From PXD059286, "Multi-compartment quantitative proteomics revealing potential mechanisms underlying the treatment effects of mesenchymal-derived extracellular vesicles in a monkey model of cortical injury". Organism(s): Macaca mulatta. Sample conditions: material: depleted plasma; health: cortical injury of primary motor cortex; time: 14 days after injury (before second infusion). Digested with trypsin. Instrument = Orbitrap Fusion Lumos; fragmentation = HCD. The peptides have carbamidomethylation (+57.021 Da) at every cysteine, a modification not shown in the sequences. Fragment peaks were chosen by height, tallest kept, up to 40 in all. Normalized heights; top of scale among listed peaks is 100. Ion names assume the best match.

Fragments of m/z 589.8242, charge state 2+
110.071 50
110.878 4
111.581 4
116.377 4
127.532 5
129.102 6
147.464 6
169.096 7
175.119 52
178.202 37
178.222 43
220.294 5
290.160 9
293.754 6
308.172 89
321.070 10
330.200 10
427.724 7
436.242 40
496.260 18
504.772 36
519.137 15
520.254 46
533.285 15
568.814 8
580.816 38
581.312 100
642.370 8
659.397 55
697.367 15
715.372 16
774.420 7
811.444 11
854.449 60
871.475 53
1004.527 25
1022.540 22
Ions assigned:
y1	175.12
y5	659.40
y5^2	330.20
y6	774.42
y7	871.48
y7^2	436.24
y8^2	504.77
y9^2	533.29
b3	308.17
b5	520.25
b9	1004.53
y5-17	642.37
y7-17	854.45
y7-17^2	427.72
y8-17^2	496.26
b3-18	290.16
p-18^2	580.82
p-17^2	581.31
int. PDTLNR	697.37
imm H	110.07
Candidates: {"LGHPDTLNRR": "99%"}
Modified residues: none; Elemental formula: C49H83N19O15; Intensity explained: 78%; Backbone bonds with an ion: 6 of 9; Taxon: Macaca mulatta